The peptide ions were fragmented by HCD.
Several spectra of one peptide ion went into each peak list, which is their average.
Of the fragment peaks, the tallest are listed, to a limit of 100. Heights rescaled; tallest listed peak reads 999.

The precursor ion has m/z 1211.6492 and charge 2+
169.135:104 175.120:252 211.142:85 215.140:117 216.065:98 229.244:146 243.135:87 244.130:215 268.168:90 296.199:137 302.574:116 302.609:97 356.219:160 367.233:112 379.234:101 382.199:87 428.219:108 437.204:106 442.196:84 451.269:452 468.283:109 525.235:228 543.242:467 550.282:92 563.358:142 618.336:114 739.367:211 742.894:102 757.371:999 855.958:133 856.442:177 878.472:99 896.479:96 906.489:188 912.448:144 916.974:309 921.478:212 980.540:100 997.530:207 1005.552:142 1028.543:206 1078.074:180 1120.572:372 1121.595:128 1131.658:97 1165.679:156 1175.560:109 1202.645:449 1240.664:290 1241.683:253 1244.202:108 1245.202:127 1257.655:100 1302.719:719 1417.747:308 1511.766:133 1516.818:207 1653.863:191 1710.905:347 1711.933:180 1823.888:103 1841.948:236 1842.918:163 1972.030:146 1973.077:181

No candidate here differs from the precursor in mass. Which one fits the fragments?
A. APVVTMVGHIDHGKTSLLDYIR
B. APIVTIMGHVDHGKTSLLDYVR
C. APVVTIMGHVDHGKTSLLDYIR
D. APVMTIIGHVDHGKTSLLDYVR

Answer: C
Compare the matched b and y ions: 15 for A, 1 for B, 22 for C and 3 for D.

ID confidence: 0.99
Annotation:
* 175.120 = y1
* 451.269 = y3
* 980.540 = y8
* 1165.679 = y10
* 1302.719 = y11
* 1417.747 = y12
* 1516.818 = y13
* 1653.863 = y14
* 1710.905 = y15
* 855.958 = y15^2
* 1841.948 = y16
* 921.478 = y16^2
* 1028.543 = y18^2
* 1078.074 = y19^2
* 268.168 = b3
* 367.233 = b4
* 468.283 = b5
* 906.489 = b9
* 1005.552 = b10
* 1120.572 = b11
* 1257.655 = b12
* 1972.030 = b19
* 1823.888 = y16-H2O
* 912.448 = y16-H2O^2
* 563.358 = b6-H2O
* 1202.645 = p-H2O^2
* 215.140 = internal TI
* 296.199 = internal PVV
* 1711.933 = y15+i